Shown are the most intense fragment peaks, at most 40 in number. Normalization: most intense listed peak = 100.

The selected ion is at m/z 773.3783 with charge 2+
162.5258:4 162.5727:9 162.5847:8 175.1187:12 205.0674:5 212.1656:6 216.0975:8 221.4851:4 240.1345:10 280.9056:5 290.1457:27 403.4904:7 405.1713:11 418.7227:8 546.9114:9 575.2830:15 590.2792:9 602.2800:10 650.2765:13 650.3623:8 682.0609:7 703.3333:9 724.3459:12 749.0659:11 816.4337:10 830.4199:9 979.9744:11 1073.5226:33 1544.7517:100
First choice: TNEKEQLQGLN[Deamidated]DR
Match confidence: 0.99
Also possible: nothing close
Modifications: deamidation on N11 | Theoretical neutral mass: 1544.7431 Da | Precursor error: -0.7 ppm | Intensity explained: 35% | Bond coverage: 9 of 12 | Residues the ladder does not order: T1-N2, E3-K4, G9-L10
Annotation:
m/z 175.12: y1
m/z 216.10: b2
m/z 290.15: y2
m/z 405.17: y3
m/z 575.28: y5
m/z 602.28: b5
m/z 703.33: y6
m/z 816.43: y7
m/z 1073.52: y9

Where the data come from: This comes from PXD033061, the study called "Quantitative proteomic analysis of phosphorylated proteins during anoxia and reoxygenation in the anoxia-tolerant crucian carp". The sample material stems from Carassius carassius. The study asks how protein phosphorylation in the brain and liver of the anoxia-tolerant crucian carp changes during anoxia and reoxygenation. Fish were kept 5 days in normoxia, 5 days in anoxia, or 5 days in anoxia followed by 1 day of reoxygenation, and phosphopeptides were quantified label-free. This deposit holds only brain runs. Sample details: material: brain; extract: phosphopeptides (TiO2 enrichment). Protease used: trypsin. The mass spectrometer was Q Exactive.